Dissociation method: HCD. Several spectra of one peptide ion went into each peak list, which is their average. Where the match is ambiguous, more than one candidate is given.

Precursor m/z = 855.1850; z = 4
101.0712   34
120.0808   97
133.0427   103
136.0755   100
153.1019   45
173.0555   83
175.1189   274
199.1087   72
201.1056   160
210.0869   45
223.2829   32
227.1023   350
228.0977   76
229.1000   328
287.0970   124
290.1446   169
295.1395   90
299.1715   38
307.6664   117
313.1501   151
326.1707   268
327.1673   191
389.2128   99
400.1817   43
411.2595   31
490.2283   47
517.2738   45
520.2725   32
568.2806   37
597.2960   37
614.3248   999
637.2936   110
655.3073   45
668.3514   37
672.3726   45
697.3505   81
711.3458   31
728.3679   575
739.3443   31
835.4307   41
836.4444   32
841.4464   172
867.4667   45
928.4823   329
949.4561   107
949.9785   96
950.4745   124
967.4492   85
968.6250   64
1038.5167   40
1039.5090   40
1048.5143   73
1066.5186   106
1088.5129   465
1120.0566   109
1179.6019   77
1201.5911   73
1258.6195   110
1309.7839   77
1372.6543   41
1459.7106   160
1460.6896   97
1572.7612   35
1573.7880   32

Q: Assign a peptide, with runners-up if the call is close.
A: GTSVYFPSQVIPMLPEVLSNGLC[+57.0215]SLNPQVDR, probability 0.99

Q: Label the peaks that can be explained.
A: 175.12 y1 | 290.14 y2 | 389.21 y3 | 517.27 y4 | 614.32 y5 | 307.67 y5++ | 728.37 y6 | 841.45 y7 | 928.48 y8 | 1088.51 y9 | 1201.59 y10 | 1258.62 y11 | 1372.65 y12 | 1459.71 y13 | 1572.76 y14 | 1120.06 y20++ | 655.31 b6 | 967.45 b9 | 1066.52 b10 | 1179.60 b11 | 597.30 y5-NH3 | 711.35 y6-NH3 | 228.10 b3-H2O | 327.17 b4-H2O | 490.23 b5-H2O | 637.29 b6-H2O | 1048.51 b10-H2O | 1038.52 a10 | 199.11 int(PE-CO) | 201.11 int(PM-CO) | 227.10 int(PE) | 229.10 int(PM) | 295.14 int(PSQ-H2O) | 313.15 int(PSQ) | 326.17 int(PEV) | 568.28 int(PMLPE) | 101.07 imm Q | 120.08 imm F | 133.04 imm C(cam) | 136.08 imm Y | 1039.51 a10 13C | 1460.69 y13 13C | 1573.79 y14 13C

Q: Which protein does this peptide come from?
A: Ribonuclease R (rnr, P21499), residues 320 to 350.

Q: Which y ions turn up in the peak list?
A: y1, y2, y3, y4, y5, y6, y7, y8, y9, y10, y11, y12, y13, y14 and y20.

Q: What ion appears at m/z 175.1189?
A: The ion observed at m/z 175.1189 is y1. It represents the last residue (R), charge 1+.